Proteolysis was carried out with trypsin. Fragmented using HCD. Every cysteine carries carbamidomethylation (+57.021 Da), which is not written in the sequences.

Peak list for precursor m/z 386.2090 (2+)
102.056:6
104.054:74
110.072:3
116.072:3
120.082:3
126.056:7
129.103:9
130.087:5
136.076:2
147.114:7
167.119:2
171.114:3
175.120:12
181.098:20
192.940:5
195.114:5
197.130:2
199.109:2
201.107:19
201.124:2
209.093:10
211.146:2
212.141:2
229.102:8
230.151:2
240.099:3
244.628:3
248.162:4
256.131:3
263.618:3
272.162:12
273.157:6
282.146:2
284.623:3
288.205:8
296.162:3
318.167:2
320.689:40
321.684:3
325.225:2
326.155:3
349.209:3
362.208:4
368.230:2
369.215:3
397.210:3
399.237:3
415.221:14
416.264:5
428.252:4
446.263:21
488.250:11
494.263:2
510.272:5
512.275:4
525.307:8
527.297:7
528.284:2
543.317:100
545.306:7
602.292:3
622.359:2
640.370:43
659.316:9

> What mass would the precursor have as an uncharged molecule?
770.403 Da [(m/z − 1.00728) × 2].

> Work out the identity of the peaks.
  147.114 y1
  248.162 y2
  349.209 y3
  446.263 y4
  543.317 y5
  272.162 y5++
  640.370 y6
  320.689 y6++
  229.102 b2
  326.155 b3
  129.103 y1-H2O
  130.087 y1-NH3
  230.151 y2-H2O
  428.252 y4-H2O
  525.307 y5-H2O
  622.359 y6-H2O
  201.107 a2
  167.119 internal PP-CO
  171.114 internal PT-CO
  181.098 internal PT-H2O
  195.114 internal PP
  199.109 internal PT
  296.162 internal PPT
  397.210 internal PPTT
  494.263 internal PPPTT
  104.054 immonium M

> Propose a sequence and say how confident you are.
MPPPTTK 99%

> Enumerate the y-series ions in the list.
y1, y2, y3, y4, y5 and y6.

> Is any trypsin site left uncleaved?
The peptide contains none.